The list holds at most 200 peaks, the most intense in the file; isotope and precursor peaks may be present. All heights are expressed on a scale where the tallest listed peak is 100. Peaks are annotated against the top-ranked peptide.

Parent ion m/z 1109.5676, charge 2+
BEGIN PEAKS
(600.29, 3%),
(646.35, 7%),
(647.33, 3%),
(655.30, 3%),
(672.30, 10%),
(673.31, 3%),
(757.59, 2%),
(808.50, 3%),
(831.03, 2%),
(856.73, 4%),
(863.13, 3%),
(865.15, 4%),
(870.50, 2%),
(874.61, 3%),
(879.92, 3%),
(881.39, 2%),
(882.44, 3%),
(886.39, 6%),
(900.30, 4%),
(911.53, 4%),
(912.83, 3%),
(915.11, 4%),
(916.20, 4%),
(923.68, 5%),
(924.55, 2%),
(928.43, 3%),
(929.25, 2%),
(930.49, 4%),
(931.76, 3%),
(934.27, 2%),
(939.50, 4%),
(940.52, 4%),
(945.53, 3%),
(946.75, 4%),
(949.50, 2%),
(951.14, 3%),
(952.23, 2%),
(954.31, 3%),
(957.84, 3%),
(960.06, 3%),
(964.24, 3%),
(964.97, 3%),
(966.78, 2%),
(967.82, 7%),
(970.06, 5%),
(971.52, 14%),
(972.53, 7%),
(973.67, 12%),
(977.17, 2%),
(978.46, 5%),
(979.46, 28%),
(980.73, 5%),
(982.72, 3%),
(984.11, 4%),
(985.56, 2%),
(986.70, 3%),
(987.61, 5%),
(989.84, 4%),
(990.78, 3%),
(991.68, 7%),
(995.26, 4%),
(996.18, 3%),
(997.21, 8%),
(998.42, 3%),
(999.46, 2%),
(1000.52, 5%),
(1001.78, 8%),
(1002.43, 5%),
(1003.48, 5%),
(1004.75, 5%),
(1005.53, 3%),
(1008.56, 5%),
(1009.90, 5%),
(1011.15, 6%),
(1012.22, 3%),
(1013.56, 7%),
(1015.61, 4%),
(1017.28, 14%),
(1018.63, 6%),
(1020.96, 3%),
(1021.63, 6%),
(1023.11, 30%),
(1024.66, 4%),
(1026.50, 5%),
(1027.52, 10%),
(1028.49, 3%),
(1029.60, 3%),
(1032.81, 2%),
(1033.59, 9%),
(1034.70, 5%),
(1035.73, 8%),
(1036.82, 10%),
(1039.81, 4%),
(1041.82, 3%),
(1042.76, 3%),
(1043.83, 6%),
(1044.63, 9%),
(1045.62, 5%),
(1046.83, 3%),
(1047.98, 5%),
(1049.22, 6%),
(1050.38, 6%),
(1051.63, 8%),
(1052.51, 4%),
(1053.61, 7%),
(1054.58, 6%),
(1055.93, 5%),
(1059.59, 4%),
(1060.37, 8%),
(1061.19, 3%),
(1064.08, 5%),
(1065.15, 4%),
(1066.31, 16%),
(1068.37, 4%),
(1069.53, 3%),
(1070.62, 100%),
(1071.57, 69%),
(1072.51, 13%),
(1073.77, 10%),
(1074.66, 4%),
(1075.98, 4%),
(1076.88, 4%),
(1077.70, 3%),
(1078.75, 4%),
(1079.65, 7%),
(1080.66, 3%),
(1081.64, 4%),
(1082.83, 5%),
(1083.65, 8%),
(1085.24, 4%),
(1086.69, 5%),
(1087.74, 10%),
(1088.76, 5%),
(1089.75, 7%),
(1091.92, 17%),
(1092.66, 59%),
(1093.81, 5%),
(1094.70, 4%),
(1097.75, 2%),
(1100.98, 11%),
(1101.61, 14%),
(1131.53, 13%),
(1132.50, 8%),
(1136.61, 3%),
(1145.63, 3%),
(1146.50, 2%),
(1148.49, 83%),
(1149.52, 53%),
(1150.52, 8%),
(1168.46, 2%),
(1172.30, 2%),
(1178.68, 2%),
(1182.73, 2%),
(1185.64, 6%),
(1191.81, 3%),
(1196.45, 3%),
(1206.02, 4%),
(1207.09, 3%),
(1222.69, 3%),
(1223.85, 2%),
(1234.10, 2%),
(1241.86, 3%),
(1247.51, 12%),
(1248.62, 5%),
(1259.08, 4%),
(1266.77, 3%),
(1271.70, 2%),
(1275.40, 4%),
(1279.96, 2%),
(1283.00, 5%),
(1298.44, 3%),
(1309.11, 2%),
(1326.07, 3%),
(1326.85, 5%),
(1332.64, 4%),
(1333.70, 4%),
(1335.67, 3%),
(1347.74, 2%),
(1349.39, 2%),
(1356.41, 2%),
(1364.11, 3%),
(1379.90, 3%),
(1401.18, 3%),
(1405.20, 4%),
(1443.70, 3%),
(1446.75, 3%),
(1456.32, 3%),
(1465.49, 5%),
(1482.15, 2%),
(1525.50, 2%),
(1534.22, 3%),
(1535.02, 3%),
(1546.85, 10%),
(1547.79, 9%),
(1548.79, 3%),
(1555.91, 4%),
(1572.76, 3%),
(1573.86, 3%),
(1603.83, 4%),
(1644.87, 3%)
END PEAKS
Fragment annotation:
646.35 y5
971.52 y8
1070.62 y9
1185.64 y10
1546.85 y13
672.30 b6
886.39 b8
1033.59 b9
1148.49 b10
1247.51 b11
1443.70 b13
1572.76 b14
655.30 b6-NH3
1131.53 b10-NH3
647.33 y5 13C
673.31 b6 13C
972.53 y8 13C
1034.70 b9 13C
1071.57 y9 13C
1132.50 b10-NH3 13C
1149.52 b10 13C
1248.62 b11 13C
1547.79 y13 13C
1573.86 b14 13C
Ranking:
#1 NNATRDTIFDVPVERVQPF - almost certain
Formula: C98H152N28O31
Calculated monoisotopic mass: 2217.1178 Da
Precursor error: +1.3 ppm
Intensity explained: 34%
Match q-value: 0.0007
Taxon: Homo sapiens
Order not fixed by the main ion series: N1-D6, T7-I8, P12-V13, R15-F19

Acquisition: Species: Homo sapiens. Conditions of this sample: method: Orbitrap Fusion Lumos, chymotrypsin digest, CID. Digestion protease: chymotrypsin. Peptide fragmentation: CID. Expect fragment mass errors of up to 0.5 m/z.